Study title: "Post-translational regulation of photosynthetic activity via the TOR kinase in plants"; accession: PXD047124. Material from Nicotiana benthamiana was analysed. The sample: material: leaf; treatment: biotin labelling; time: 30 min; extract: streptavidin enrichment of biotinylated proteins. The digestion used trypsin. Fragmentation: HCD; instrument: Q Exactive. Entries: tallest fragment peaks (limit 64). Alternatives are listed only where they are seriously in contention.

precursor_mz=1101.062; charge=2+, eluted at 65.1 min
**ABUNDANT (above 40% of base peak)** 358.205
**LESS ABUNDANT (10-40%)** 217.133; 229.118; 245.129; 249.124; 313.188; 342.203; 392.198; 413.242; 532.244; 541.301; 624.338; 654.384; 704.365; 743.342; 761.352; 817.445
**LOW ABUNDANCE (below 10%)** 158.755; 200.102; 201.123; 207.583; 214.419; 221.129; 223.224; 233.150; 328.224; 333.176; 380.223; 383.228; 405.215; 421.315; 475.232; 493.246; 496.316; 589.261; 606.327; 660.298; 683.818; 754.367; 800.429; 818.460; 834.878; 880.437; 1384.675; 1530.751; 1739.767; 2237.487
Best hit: DLLAQLYPSFAEGATPFFTL (fairly confident)
Modified residues: none | Formula: C106H153N21O30 | Backbone bonds with an ion: 9 of 19 | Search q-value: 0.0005 | Protein: Photosystem I P700 chlorophyll a apoprotein A1 (psaA, Q3C1H8) | Residues: 245-264 | Measured neutral mass: 2200.109 Da | Stretches of unproven order: D1-L2, P8-T15, P16-F17, T19-L20
Peak annotations: 201.123 [a2] | 229.118 [b2] | 233.150 [y2] | 313.188 [int(LAQ)] | 342.203 [b3] | 380.223 [y3] | 392.198 [int(PFF)] | 405.215 [int(QLY)] | 413.242 [b4] | 493.246 [int(TPFF)] | 532.244 [int(PSFAE)] | 541.301 [b5] | 589.261 [int(PSFAEG)] | 606.327 [y5-H2O] | 624.338 [y5] | 654.384 [b6] | 800.429 [b7-NH3] | 817.445 [b7] | 1384.675 [y13]